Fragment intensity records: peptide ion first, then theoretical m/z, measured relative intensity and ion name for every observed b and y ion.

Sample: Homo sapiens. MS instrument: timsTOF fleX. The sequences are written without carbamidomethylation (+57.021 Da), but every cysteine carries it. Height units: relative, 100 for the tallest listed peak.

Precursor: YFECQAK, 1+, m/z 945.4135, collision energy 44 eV
506.239; 41 [y4]
635.282; 28 [y5]
728.271; 100 [b5]
782.350; 21 [y6]
799.308; 34 [b6]

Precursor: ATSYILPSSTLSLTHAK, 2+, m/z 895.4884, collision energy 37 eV
355.209; 48 [y3]
423.187; 55 [b4]
456.257; 15 [y4]
536.271; 65 [b5]
569.341; 43 [y5]
649.356; 57 [b6]
656.373; 6 [y6]
746.408; 14 [b7]
833.440; 24 [b8]
870.504; 37 [y8]
1044.568; 14 [y10]
1134.604; 32 [b11]
1141.621; 100 [y11]
1254.705; 12 [y12]
1367.789; 31 [y13]

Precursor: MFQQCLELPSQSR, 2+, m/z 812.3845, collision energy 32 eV
279.116; 43 [b2]
390.210; 35 [y3]
407.175; 40 [b3]
477.242; 45 [y4]
535.233; 28 [b4]
574.294; 70 [y5]
687.378; 100 [y6]
695.264; 14 [b5]
808.348; 53 [b6]
816.421; 50 [y7]
929.505; 21 [y8]
937.391; 21 [b7]
1050.475; 26 [b8]
1089.536; 21 [y9]
1217.594; 12 [y10]
1345.653; 16 [y11]

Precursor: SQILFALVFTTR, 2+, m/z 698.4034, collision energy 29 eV
216.098; 100 [b2]
329.182; 79 [b3]
377.214; 21 [y3]
442.266; 74 [b4]
524.283; 31 [y4]
589.334; 7 [b5]
623.351; 38 [y5]
660.372; 69 [b6]
736.435; 53 [y6]
773.456; 45 [b7]
807.472; 76 [y7]
872.524; 75 [b8]
954.541; 41 [y8]
1067.625; 41 [y9]
1120.640; 35 [b10]
1180.709; 47 [y10]

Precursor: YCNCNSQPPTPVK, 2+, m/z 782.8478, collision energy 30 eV
324.101; 100 [b2]
343.234; 74 [y3]
438.144; 72 [b3]
598.175; 89 [b4]
638.387; 97 [y6]
766.446; 12 [y7]
799.250; 60 [b6]
853.478; 57 [y8]
927.308; 74 [b7]
967.521; 69 [y9]
1127.551; 38 [y10]
1241.594; 69 [y11]